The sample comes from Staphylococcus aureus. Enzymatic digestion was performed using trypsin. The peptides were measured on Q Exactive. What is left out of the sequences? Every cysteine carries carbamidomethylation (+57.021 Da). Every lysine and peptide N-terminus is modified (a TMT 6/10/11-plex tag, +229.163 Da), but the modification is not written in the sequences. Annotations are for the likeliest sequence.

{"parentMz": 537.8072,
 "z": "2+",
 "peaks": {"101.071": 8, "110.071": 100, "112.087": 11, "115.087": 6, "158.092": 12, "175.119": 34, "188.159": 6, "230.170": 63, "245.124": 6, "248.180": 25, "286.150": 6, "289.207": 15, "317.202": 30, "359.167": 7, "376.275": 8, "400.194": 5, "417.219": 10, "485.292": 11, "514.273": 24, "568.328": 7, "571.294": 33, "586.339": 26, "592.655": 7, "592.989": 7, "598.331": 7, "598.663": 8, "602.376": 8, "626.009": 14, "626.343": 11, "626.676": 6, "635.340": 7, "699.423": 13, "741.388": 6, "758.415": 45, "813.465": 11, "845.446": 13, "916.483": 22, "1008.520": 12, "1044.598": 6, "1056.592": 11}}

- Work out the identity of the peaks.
  y1 +R (175.119), y7 (758.415), b1 +S (317.202), b3 +PA (485.292), b4 +T (586.339), b5 +L (699.423), b6 +N (813.465), y1-NH3 (158.092), y2-NH3 (245.124), y3-NH3 (359.167), y7-NH3 (741.388), b4-H2O (568.328), a1 (289.207), immonium R-NH3 (112.087), tag ion (230.170)

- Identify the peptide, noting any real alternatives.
  SPATLNSR
P(correct): 0.99
Next best: n/a

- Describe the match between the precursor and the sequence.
  Since the calculated m/z is 537.8089, the error works out to -3.1 ppm.

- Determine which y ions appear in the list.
  y1 and y7.

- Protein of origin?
  Trypsin (P00761, Sus scrofa), residues 100 to 107.